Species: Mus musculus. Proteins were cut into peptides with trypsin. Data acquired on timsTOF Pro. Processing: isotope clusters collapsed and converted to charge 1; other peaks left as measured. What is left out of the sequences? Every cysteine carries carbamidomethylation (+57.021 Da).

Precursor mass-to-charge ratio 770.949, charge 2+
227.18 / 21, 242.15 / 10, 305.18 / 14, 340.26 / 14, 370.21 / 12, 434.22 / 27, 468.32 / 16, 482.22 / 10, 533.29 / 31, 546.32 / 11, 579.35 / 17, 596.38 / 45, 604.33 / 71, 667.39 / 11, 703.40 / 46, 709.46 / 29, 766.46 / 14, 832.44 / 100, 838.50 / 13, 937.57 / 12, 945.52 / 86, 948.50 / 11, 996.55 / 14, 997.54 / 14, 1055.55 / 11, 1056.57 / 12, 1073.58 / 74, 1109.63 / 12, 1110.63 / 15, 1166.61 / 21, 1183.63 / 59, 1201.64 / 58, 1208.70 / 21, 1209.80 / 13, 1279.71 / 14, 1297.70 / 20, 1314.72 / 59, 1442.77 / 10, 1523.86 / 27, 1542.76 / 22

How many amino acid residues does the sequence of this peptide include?
The peptide is 14 residues long.

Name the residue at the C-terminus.
K (lysine).

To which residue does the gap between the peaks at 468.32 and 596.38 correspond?
Spacing 128.06 -> glutamine (Q), residue mass 128.06.

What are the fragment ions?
{"227.18": "b2", "242.15": "internal LQ", "305.18": "y3", "340.26": "b3", "370.21": "internal LQQ", "434.22": "y4", "468.32": "b4", "533.29": "y5", "579.35": "b5-NH3", "596.38": "b5", "604.33": "y6", "703.40": "y7", "709.46": "b6", "832.44": "y8", "838.50": "b7", "937.57": "b8", "945.52": "y9", "1073.58": "y10", "1183.63": "y11-H2O", "1201.64": "y11", "1297.70": "y12-NH3", "1314.72": "y12"}

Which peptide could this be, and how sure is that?
LLLQQLEVAVETGK 0.99

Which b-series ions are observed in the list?
b2, b3, b4, b5, b6, b7 and b8.